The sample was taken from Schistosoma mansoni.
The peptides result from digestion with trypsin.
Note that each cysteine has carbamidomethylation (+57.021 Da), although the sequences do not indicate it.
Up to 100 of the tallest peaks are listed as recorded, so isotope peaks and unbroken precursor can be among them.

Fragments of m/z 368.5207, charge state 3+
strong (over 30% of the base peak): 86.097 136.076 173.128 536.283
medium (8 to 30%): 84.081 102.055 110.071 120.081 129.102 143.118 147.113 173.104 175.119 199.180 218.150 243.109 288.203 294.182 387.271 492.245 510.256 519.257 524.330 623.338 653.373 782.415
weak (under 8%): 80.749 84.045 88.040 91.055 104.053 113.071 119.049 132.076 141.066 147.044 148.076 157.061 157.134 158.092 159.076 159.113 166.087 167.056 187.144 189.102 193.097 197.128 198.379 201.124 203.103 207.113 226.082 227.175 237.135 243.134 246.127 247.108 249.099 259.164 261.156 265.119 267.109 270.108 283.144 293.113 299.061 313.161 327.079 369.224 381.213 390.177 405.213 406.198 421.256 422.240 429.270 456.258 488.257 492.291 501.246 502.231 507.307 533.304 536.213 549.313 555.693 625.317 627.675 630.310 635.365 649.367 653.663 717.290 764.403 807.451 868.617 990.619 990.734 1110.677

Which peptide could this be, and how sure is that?
YGTEEHVLR, 99%

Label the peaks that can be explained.
m/z 84.045: immonium E-H2O
m/z 86.097: immonium L/I
m/z 102.055: immonium E
m/z 110.071: immonium H
m/z 136.076: immonium Y
m/z 158.092: y1-NH3
m/z 175.119: y1
m/z 193.097: a2
m/z 288.203: y2
m/z 387.271: y3
m/z 507.307: y4-NH3
m/z 524.330: y4
m/z 635.365: y5-H2O
m/z 653.373: y5
m/z 717.290: b6
m/z 764.403: y6-H2O
m/z 782.415: y6

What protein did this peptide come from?
U5 small nuclear ribonucleoprotein 200 kDa helicase (A0A3Q0KK47), residues 1269 to 1277.